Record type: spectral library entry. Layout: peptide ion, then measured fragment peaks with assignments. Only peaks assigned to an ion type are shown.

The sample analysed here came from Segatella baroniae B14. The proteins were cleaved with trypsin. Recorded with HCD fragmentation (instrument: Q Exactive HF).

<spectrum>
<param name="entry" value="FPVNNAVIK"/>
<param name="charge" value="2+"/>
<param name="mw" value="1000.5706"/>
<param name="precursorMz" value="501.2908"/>
<MZ>70.066 72.082 84.081 86.097 120.081 129.103 130.087 147.113 169.134 197.129 217.134 245.129 260.197 300.131 311.172 399.199 427.759 496.253 595.322 643.323 658.389 757.458 854.512</MZ>
<relInt>69.03 26.97 23.45 62.24 71.62 56.36 23.67 51.10 35.63 15.48 22.10 16.12 22.92 11.40 6.13 17.96 100.00 11.24 12.13 6.04 49.20 41.60 12.27</relInt>
<ion>"imm(P)" "imm(V)" "imm(K-NH3)" "imm(L/I)" "imm(F)" "y1-H2O" "y1-NH3" "y1" "internal PV-CO" "internal PV" "a2" "b2" "y2" "internal NNA" "internal PVN" "internal VNNA" "y8++" "internal PVNNA" "internal PVNNAV" "b6" "y6" "y7" "y8"</ion>
</spectrum>
Confidence in the match: very high, 99%